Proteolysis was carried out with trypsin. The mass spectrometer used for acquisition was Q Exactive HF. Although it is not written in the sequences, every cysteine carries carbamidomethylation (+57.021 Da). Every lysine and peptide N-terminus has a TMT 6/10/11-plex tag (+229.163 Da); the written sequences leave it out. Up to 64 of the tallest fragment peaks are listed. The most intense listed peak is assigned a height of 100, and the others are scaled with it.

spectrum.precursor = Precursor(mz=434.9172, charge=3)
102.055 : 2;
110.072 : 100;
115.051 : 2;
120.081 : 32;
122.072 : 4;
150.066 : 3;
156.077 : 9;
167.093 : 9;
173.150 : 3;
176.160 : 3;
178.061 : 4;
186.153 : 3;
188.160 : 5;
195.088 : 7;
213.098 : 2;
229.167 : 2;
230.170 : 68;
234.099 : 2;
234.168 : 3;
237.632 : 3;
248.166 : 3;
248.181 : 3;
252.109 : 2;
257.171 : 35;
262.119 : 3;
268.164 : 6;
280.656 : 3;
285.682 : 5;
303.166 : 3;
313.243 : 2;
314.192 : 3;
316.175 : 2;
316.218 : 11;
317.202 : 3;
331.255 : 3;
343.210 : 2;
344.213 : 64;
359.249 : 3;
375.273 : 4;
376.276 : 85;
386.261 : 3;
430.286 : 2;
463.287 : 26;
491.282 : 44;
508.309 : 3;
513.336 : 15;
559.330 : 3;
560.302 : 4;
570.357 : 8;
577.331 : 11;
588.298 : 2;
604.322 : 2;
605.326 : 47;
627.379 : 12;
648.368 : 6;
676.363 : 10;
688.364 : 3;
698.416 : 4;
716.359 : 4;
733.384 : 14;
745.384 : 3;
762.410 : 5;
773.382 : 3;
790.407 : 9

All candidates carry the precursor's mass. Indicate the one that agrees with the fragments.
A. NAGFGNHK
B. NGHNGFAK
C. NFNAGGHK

Choose C, NFNAGGHK. b and y ions matched: 8 for A, 2 for B and 14 for C.

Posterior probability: 0.99
Marked peaks: 110.072 H immonium | 376.276 y_1 | 230.170 intact tag | 344.213 b_1 | 605.326 b_3 | 491.282 b_2 | 257.171 y_2^2 | 120.081 F immonium | 463.287 a_2 | 513.336 y_2 | 733.384 b_5 | 627.379 y_4 | 316.218 a_1 | 577.331 a_3 | 676.363 b_4 | 790.407 b_6 | 167.093 int. GH-28 | 570.357 y_3 | 195.088 int. GH | 648.368 a_4 | 285.682 y_3^2 | 762.410 a_6 | 716.359 b_5-17 | 698.416 y_5 | 262.119 int. FN | 359.249 y_1-17 | 314.192 y_4^2 | 773.382 b_6-17 | 588.298 b_3-17 | 115.051 int. GG | 252.109 int. GGH